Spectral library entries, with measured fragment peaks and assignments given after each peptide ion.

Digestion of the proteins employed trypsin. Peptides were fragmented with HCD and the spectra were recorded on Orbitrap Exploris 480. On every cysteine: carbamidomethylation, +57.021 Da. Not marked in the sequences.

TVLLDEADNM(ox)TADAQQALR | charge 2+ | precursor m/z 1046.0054
126.0549(39);
132.1914(3);
132.3033(4);
138.0550(43);
144.0653(4);
168.0656(22);
173.1285(10) a2+;
175.1191(17) y1+;
186.0762(23);
199.1804(9);
201.1232(22) b2+;
204.0865(89);
227.1754(8);
228.9628(4);
228.9970(5);
288.2017(5) y2+;
314.2074(15) b3+;
340.2587(3);
342.2043(6) internal-LLD;
359.2412(4) y3+;
366.1406(5);
487.2986(5) y4+;
615.3536(4) y5+;
653.3440(3) b6-H2O+;
686.3937(10) y6+;
801.4327(37);
871.3947(3);
872.4570(8) y8+;
916.4628(5);
963.5346(3);
964.5406(5);
973.5058(8) y9+;
974.4965(3);
981.4872(3);
986.6260(12);
987.6268(15);
998.4996(5);
1010.4679(3);
1027.5018(15);
1028.4885(16);
1056.5409(4) y10-CH4SO+;
1070.6516(3);
1120.5457(5) y10+;
1170.5917(5) y11-CH4SO+;
1171.6294(3);
1172.6914(3);
1189.7056(54);
1190.7058(100);
1234.5870(7) y11+;
1235.5697(3);
1285.6074(13) y12-CH4SO+;
1336.7736(5);
1349.6090(14) y12+;
1356.6517(7) y13-CH4SO+;
1392.7656(3);
1393.7703(5);
1420.6469(9) y13+;
1485.6831(3) y14-CH4SO+;
1549.6929(4) y14+;
1555.8257(4);
1600.7145(6) y15-CH4SO+;
1664.7363(7);
1665.6936(4);
1777.7882(3) y16+
Estimated confidence: very strong

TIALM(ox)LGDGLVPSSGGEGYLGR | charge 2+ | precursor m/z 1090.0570
120.0810(8);
121.0726(5);
129.1023(12);
130.0867(4);
136.0758(16) Y immonium;
143.1185(7);
147.1135(9);
157.1343(5) internal-IA-CO;
175.1193(13) y1+;
185.1293(8) internal-IA;
185.1656(5) internal-LV-CO;
187.1447(10) a2+;
201.1235(30);
204.1346(4);
213.1604(4) internal-LV;
215.1392(12) b2+;
227.0669(4);
228.1354(4);
228.9792(18);
229.1193(12);
232.1410(8) y2+;
233.1307(4) internal-LM(ox)-CO;
244.0927(5) internal-GGE;
261.1272(9) internal-LM(ox);
286.1758(13) b3+;
332.1653(8) internal-ALM(ox);
392.2123(5);
399.2614(6) b4+;
415.2012(4);
444.2860(13);
520.2743(6);
528.2886(6) b5-H2O+;
537.2798(6);
546.3009(4) b5+;
565.3066(10) y5+;
603.2980(4);
641.3699(5) b6-H2O+;
664.3419(4);
669.3252(4);
688.4012(9);
766.4225(7);
777.4353(4);
890.4908(4);
895.4198(4) y9+;
1061.6600(12);
1062.5114(4);
1071.5779(16);
1072.5665(15);
1079.5120(100) y11+;
1178.5835(24) y12+;
1188.0902(4);
1194.5632(6);
1291.6792(6) y13+;
1293.6498(5);
1333.6730(4);
1334.1150(4);
1348.6823(25) y14+;
1371.6317(4);
1463.7183(12) y15+;
1490.8013(8);
1520.7362(35) y16+;
1559.7328(4);
1633.8236(17) y17+;
1716.8842(4)
Estimated confidence: very strong